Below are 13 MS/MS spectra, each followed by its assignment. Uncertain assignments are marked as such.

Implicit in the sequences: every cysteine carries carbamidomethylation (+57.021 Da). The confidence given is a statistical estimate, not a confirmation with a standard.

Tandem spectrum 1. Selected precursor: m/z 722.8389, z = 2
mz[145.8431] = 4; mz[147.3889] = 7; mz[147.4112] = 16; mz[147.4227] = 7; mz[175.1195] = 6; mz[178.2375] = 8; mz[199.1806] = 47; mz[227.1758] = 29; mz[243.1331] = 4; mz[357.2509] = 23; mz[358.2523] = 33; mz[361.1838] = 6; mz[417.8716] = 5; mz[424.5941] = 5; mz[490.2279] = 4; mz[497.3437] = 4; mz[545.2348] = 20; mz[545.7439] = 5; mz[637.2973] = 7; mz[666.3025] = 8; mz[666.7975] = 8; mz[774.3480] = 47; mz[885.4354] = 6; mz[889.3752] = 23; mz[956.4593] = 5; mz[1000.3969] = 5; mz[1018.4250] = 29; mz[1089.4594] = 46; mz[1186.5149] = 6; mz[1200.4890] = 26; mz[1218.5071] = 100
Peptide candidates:
- LLEAEDHFEGER, 99%
Peak identities:
m/z 175.1195: y1+
m/z 361.1838: y3+
m/z 490.2279: y4+
m/z 637.2973: y5+
m/z 774.3480: y6+
m/z 889.3752: y7+
m/z 1018.4250: y8+
m/z 1089.4594: y9+
m/z 545.2348: y9++
m/z 1218.5071: y10+
m/z 666.3025: y11++
m/z 227.1758: b2+
m/z 1200.4890: y10-H2O+
m/z 199.1806: a2+
m/z 243.1331: int LE

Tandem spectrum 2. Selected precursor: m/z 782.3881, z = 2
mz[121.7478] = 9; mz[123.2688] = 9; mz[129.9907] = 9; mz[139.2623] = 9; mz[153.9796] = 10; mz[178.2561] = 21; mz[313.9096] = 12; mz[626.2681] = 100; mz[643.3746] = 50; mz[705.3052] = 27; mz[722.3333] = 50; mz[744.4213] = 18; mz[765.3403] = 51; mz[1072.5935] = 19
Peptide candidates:
- DGM[Oxidation]TAQTVTPIQSAK, 60%
Peak identities:
m/z 643.3746: y6+
m/z 744.4213: y7+
m/z 1072.5935: y10+

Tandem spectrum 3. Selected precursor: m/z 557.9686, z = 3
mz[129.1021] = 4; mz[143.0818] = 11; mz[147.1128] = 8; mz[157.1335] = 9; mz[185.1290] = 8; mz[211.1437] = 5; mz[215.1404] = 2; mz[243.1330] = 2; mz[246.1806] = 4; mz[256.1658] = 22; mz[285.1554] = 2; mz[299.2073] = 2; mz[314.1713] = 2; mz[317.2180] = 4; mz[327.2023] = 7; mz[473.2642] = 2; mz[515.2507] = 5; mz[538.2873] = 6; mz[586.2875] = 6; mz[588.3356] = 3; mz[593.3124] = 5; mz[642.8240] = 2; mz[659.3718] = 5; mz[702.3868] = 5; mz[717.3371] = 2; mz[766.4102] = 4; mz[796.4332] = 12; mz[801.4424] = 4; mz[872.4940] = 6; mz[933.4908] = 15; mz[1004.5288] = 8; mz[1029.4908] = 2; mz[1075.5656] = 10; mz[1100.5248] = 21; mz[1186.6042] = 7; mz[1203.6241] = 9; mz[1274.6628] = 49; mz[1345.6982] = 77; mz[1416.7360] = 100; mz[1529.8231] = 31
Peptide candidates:
- AALAAAQAAHHAAAEAVK, 99%
Species: Trichoplusia ni
Peak identities:
m/z 147.1128: y1+
m/z 246.1806: y2+
m/z 317.2180: y3+
m/z 588.3356: y6+
m/z 659.3718: y7+
m/z 796.4332: y8+
m/z 933.4908: y9+
m/z 1004.5288: y10+
m/z 1075.5656: y11+
m/z 538.2873: y11++
m/z 1203.6241: y12+
m/z 1274.6628: y13+
m/z 1345.6982: y14+
m/z 1416.7360: y15+
m/z 1529.8231: y16+
m/z 143.0818: b2+
m/z 256.1658: b3+
m/z 327.2023: b4+
m/z 129.1021: y1-H2O+
m/z 299.2073: y3-H2O+
m/z 1186.6042: y12-NH3+
m/z 593.3124: y12-H2O++
m/z 157.1335: int AL-CO
m/z 185.1290: int AL

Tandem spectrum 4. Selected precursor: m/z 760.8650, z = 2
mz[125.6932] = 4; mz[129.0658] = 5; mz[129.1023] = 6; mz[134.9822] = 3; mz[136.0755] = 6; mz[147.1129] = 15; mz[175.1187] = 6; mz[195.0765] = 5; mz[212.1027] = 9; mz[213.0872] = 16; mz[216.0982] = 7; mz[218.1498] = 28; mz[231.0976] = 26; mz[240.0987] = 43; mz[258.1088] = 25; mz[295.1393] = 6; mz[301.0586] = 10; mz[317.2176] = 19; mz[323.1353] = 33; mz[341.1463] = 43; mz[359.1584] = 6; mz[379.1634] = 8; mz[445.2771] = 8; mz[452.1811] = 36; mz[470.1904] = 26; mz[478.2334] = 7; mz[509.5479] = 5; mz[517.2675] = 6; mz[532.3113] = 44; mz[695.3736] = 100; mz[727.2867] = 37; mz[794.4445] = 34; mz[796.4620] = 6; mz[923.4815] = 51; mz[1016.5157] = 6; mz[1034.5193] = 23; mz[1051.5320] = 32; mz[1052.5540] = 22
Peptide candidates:
- [Gln->pyro-Glu]-QQTEQEVYSQVAK, 99%
Peak identities:
m/z 147.1129: y1+
m/z 218.1498: y2+
m/z 317.2176: y3+
m/z 445.2771: y4+
m/z 532.3113: y5+
m/z 695.3736: y6+
m/z 794.4445: y7+
m/z 923.4815: y8+
m/z 1051.5320: y9+
m/z 240.0987: b2+
m/z 341.1463: b3+
m/z 470.1904: b4+
m/z 727.2867: b6+
m/z 129.1023: y1-H2O+
m/z 1034.5193: y9-NH3+
m/z 517.2675: y9-H2O++
m/z 323.1353: b3-H2O+
m/z 452.1811: b4-H2O+
m/z 212.1027: a2+
m/z 213.0872: int TE-H2O
m/z 216.0982: int SQ
m/z 231.0976: int TE
m/z 258.1088: int EQ
m/z 359.1584: int QTE
m/z 379.1634: int YSQ
m/z 478.2334: int VYSQ
m/z 136.0755: immonium Y

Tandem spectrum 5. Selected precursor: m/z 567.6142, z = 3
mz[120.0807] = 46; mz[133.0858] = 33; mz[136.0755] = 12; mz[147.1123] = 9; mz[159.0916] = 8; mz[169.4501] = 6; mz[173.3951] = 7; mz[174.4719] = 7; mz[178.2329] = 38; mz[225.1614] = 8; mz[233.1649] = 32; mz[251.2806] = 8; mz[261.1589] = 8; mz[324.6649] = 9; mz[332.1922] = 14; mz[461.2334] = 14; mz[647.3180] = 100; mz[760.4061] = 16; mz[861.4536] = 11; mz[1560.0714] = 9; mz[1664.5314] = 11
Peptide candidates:
- IFSGSFGGSTLWENAK, 90%
Species: Trichoplusia ni
Peak identities:
m/z 147.1123: y1+
m/z 332.1922: y3+
m/z 461.2334: y4+
m/z 647.3180: y5+
m/z 760.4061: y6+
m/z 861.4536: y7+
m/z 261.1589: b2+
m/z 233.1649: a2+
m/z 120.0807: immonium F
m/z 159.0916: immonium W

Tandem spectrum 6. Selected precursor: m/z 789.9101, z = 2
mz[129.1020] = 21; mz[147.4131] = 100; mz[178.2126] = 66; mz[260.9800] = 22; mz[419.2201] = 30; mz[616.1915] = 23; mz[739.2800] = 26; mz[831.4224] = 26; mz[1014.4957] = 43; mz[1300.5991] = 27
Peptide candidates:
- [Gln->pyro-Glu]-QLLVQHESLESGQK, 60%
Peak identities:
m/z 419.2201: y4+
m/z 1014.4957: y9+
m/z 831.4224: b7+
m/z 129.1020: y1-H2O+

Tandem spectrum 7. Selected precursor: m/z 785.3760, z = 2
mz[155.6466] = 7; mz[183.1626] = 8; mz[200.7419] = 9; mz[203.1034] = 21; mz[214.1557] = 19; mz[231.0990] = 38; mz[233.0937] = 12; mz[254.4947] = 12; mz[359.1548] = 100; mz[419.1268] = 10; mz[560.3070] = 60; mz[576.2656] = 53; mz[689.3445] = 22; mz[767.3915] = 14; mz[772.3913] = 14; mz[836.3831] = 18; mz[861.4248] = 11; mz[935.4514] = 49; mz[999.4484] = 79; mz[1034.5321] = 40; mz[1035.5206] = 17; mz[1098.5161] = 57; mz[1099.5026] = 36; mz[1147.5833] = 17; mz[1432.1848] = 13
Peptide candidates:
- TEQIVYM[Oxidation]IGENEK, 99%
Species: Trichoplusia ni
Peak identities:
m/z 576.2656: y5+
m/z 689.3445: y6+
m/z 836.3831: y7+
m/z 999.4484: y8+
m/z 1098.5161: y9+
m/z 231.0990: b2+
m/z 359.1548: b3+
m/z 935.4514: y8-CH4SO+
m/z 203.1034: a2+

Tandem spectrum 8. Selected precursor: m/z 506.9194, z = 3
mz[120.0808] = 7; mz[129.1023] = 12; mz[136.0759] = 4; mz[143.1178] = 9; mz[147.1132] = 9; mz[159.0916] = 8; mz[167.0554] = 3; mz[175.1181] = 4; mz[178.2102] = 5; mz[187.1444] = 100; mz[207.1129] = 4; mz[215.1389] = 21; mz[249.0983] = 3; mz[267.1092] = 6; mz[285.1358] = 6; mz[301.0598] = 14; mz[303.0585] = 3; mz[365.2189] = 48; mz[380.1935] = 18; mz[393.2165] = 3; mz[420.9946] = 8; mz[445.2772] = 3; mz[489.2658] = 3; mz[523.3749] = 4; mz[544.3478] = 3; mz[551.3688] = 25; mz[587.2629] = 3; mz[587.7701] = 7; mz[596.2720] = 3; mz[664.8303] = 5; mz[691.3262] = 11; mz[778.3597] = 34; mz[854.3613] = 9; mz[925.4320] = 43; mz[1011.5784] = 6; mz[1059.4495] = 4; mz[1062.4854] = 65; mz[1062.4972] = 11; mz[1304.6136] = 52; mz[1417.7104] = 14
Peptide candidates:
- TLLEHFSSDENVK, 99%
Species: Trichoplusia ni
Peak identities:
m/z 147.1132: y1+
m/z 489.2658: y4+
m/z 691.3262: y6+
m/z 778.3597: y7+
m/z 925.4320: y8+
m/z 1062.4854: y9+
m/z 596.2720: y10++
m/z 1304.6136: y11+
m/z 1417.7104: y12+
m/z 215.1389: b2+
m/z 129.1023: y1-H2O+
m/z 587.2629: y5-NH3+
m/z 187.1444: a2+
m/z 249.0983: int EH-H2O
m/z 267.1092: int EH
m/z 285.1358: int HF
m/z 380.1935: int LEH
m/z 120.0808: immonium F

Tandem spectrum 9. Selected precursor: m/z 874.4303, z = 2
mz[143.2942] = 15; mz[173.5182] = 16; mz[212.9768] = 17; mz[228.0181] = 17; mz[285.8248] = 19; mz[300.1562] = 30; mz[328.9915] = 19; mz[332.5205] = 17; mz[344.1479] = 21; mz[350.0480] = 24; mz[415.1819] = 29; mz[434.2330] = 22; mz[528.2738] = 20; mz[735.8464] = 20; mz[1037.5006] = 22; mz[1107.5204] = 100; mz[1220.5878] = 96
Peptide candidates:
- EVDALIASGISEEEASK, 90%
Species: Trichoplusia ni
Peak identities:
m/z 434.2330: y4+
m/z 1107.5204: y11+
m/z 1220.5878: y12+
m/z 344.1479: b3+
m/z 415.1819: b4+
m/z 528.2738: b5+
m/z 300.1562: int DAL

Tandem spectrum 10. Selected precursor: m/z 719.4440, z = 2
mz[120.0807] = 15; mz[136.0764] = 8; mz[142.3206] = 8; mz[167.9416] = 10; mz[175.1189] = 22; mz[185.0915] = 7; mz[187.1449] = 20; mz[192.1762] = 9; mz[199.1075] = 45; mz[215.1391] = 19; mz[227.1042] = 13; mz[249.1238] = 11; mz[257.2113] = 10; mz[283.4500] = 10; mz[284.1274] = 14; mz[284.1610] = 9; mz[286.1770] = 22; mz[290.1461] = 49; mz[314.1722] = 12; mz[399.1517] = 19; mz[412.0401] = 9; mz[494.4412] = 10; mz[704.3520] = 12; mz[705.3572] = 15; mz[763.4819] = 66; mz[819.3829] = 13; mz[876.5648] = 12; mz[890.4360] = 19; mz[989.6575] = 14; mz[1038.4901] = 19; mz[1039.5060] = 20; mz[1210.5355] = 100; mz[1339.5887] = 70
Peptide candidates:
- TLAYLLPAVVHIK, 90%
Peak identities:
m/z 763.4819: y7+
m/z 876.5648: y8+
m/z 989.6575: y9+
m/z 215.1391: b2+
m/z 286.1770: b3+
m/z 187.1449: a2+
m/z 136.0764: immonium Y

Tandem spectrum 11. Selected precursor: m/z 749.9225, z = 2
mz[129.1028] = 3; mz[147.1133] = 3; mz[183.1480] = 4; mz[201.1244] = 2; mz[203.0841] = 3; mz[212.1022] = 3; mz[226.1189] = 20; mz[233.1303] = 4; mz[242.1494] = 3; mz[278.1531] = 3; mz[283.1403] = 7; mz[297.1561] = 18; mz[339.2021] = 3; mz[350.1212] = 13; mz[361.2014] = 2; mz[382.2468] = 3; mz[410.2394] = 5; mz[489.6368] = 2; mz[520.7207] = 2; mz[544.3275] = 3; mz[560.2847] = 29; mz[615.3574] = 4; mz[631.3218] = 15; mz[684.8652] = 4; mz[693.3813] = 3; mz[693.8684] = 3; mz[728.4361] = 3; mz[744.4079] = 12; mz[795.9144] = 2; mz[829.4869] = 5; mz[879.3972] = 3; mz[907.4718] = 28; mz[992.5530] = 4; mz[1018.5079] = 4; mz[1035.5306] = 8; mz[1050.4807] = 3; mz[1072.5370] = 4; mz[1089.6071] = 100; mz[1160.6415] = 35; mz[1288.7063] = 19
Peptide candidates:
- IPQAPYTLAAQVAR, 99%
Species: Trichoplusia ni
Peak identities:
m/z 615.3574: y6+
m/z 728.4361: y7+
m/z 829.4869: y8+
m/z 992.5530: y9+
m/z 1089.6071: y10+
m/z 1160.6415: y11+
m/z 1288.7063: y12+
m/z 693.3813: y13++
m/z 339.2021: b3+
m/z 410.2394: b4+
m/z 684.8652: y13-NH3++
m/z 183.1480: a2+
m/z 382.2468: a4+
m/z 226.1189: int PQ
m/z 297.1561: int PQA

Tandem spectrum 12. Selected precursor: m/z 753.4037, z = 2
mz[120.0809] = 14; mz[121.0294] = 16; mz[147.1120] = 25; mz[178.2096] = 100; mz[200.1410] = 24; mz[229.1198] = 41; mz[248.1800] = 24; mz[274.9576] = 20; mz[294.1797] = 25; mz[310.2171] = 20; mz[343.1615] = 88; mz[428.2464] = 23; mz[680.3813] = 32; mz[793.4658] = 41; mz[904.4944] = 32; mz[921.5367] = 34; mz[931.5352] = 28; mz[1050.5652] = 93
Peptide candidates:
- LDNLEQLWTVFK, 99%
Peak identities:
m/z 147.1120: y1+
m/z 294.1797: y2+
m/z 680.3813: y5+
m/z 793.4658: y6+
m/z 921.5367: y7+
m/z 1050.5652: y8+
m/z 229.1198: b2+
m/z 343.1615: b3+
m/z 904.4944: y7-NH3+
m/z 120.0809: immonium F

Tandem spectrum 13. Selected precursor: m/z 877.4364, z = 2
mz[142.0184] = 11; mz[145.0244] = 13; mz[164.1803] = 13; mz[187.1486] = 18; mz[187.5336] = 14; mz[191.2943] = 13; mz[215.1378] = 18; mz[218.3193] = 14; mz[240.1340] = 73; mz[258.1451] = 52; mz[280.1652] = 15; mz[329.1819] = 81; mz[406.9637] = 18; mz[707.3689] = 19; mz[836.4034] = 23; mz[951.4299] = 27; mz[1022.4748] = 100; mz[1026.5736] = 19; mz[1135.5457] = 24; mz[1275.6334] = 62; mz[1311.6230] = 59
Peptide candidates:
- LTTVGM[Oxidation]IADEVTGTSSR, 90%
Species: Trichoplusia ni
Peak identities:
m/z 707.3689: y7+
m/z 836.4034: y8+
m/z 951.4299: y9+
m/z 1022.4748: y10+
m/z 1135.5457: y11+
m/z 215.1378: b2+
m/z 240.1340: int TVG-H2O
m/z 258.1451: int TVG

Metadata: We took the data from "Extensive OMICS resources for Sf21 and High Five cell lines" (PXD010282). Species listed for the study: Spodoptera frugiperda and Trichoplusia ni. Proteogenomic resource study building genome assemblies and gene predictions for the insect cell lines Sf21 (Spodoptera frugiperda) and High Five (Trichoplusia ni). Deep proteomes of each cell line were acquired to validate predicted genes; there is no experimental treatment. The protease used was trypsin. Where isotope peaks gave a fragment's charge, it was converted to its singly charged m/z.